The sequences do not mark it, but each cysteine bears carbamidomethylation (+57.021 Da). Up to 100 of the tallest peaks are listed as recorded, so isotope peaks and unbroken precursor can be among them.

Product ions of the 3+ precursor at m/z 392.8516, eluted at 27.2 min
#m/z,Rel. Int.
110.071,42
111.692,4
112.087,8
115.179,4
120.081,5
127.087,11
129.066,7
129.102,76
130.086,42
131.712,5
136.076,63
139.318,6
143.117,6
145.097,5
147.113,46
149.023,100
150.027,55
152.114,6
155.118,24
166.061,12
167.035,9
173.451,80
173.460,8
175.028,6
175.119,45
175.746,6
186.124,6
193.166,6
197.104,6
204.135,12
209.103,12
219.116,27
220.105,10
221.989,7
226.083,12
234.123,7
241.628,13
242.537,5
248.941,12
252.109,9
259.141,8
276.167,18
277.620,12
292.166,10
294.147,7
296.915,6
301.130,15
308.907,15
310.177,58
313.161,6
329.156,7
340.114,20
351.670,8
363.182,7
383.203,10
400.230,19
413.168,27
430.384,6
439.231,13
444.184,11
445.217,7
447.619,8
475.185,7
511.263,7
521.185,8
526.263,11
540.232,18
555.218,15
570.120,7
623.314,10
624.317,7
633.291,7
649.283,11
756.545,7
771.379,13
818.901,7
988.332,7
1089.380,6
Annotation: Imm-R-NH3 (112.087); Imm-Y (136.076); y1 (175.119); b4²⁺ (220.105); b2 (226.083); y2-NH3 (259.141); y2 (276.167); b5²⁺ (277.620); y3 (439.231); y4 (526.263); y5 (623.314); y5 iso1 (624.317)
Matches:
  [Gln->pyro-Glu]-QNGRDPSYTR (almost certain, 99%)
Mods: cyclisation to pyroglutamate on the N-terminus | Molecular formula: C48H73N17O18 | Calculated monoisotopic mass: 1175.5319 Da | Intensity explained: 17% | Source protein: Outer membrane protein, OMP85 family (HMPREF0397_1768, D5REY3) | Species: Fusobacterium nucleatum | Precursor neutral mass: 1175.533 Da

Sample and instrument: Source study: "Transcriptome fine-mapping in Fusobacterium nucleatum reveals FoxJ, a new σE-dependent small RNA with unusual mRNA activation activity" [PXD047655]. This sample is of Fusobacterium nucleatum subsp. nucleatum ATCC 23726 origin. Sample details: strain: ATCC 23726; material: cells; genome: NZ_CP028109.1. Proteins were proteolysed with trypsin. How were the spectra acquired? On Orbitrap Fusion, using HCD.